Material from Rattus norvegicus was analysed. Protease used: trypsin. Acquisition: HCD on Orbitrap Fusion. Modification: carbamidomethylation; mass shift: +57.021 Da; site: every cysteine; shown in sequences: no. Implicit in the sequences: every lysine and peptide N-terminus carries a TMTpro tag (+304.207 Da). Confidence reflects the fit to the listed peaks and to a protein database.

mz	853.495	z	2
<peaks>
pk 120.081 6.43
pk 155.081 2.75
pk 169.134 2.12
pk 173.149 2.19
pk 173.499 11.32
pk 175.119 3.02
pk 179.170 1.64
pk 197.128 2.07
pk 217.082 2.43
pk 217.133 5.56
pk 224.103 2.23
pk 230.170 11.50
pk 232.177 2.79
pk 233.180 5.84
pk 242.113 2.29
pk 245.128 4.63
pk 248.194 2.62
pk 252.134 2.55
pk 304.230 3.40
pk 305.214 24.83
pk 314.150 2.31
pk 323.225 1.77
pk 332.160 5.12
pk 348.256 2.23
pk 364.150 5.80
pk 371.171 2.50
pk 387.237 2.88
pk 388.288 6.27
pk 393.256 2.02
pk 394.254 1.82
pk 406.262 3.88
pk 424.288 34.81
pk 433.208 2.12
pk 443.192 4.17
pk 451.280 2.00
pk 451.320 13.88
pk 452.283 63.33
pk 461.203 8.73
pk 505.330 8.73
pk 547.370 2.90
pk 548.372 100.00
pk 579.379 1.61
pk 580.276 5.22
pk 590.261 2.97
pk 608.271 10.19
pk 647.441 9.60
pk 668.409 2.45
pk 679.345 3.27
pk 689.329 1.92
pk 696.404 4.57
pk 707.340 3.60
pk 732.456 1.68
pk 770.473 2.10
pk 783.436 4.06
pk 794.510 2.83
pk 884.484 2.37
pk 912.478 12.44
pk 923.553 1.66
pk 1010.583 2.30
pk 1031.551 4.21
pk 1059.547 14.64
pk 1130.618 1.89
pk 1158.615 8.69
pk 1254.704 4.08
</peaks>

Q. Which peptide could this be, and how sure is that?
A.
1) FPFSEFVPK [99%]

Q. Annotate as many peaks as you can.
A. 120.081 F immonium; 169.134 internal-VP-CO; 197.128 internal-VP; 217.082 internal-SE; 217.133 internal-PF-CO; 245.128 internal-PF; 305.214 cleaved tag; 314.150 internal-PFS-H2O; 332.160 internal-PFS; 364.150 internal-FSE; 424.288 a(1); 451.320 y(1); 452.283 b(1); 461.203 internal-PFSE; 548.372 y(2); 608.271 internal-PFSEF; 647.441 y(3); 668.409 a(3); 696.404 b(3); 707.340 internal-PFSEFV; 783.436 b(4); 794.510 y(4); 884.484 a(5); 912.478 b(5); 923.553 y(5); 1010.583 y(6); 1031.551 a(6); 1059.547 b(6); 1130.618 a(7); 1158.615 b(7); 1254.704 y(8)

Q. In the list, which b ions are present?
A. b1, b3, b4, b5, b6 and b7.

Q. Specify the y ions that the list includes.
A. y1, y2, y3, y4, y5, y6 and y8.

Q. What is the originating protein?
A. Exocyst complex component (Exoc6b, A0ABK0M2U2), residues 487 to 495.